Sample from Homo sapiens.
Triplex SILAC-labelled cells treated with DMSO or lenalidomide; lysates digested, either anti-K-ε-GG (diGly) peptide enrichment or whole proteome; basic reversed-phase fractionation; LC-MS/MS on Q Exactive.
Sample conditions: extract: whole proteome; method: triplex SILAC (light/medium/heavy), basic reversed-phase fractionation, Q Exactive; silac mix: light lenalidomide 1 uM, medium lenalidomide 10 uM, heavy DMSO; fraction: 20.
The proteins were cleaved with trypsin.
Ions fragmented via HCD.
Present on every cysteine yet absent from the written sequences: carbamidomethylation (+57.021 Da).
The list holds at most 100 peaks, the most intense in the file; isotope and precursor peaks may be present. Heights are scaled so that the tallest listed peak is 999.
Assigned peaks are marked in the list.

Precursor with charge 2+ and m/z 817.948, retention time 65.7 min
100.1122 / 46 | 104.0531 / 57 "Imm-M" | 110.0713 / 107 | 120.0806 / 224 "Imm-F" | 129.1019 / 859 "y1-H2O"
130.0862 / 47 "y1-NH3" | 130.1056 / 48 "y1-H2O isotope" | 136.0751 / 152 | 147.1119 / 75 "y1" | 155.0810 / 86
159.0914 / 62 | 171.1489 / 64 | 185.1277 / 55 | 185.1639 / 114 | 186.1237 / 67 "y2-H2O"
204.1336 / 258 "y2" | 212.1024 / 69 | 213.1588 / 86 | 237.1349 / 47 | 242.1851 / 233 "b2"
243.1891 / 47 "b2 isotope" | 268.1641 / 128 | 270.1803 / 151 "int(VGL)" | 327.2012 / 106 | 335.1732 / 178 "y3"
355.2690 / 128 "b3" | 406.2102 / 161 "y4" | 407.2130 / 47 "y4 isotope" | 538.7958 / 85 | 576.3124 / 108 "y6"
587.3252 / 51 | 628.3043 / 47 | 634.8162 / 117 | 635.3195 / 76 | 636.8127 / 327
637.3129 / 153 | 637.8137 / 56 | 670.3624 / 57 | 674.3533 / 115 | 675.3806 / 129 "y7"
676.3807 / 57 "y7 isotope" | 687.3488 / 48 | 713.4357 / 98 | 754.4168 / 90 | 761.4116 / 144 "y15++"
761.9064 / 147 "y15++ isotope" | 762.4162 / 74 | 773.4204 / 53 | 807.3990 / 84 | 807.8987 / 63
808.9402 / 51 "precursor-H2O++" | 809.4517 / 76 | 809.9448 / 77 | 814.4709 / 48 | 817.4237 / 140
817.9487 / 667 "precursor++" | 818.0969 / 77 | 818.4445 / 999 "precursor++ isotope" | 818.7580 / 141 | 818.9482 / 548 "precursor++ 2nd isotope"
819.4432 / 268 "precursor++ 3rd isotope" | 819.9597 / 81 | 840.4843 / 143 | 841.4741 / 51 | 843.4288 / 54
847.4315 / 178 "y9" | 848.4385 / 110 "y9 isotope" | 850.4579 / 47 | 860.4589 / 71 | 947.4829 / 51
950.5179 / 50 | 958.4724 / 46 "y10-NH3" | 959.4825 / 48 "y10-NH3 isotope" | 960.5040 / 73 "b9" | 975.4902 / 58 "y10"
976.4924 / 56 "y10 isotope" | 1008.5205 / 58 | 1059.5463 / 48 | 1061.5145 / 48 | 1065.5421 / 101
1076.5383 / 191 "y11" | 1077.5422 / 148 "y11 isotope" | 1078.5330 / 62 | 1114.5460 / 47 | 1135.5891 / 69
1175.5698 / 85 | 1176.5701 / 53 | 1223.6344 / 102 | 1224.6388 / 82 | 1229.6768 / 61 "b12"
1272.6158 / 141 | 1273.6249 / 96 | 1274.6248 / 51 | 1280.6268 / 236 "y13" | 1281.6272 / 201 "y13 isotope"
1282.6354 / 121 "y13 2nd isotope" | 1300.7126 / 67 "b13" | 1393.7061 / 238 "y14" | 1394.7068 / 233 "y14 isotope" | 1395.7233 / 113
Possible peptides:
1. IKLGFTQGDVGLAMGK (99%)
Modified residues: none
Monoisotopic mass: 1633.8862 Da
Share of listed intensity explained: 61%
Backbone bonds with an ion: 12 of 15
Order taken from the database: G4-F5, G8-D9, G11-L12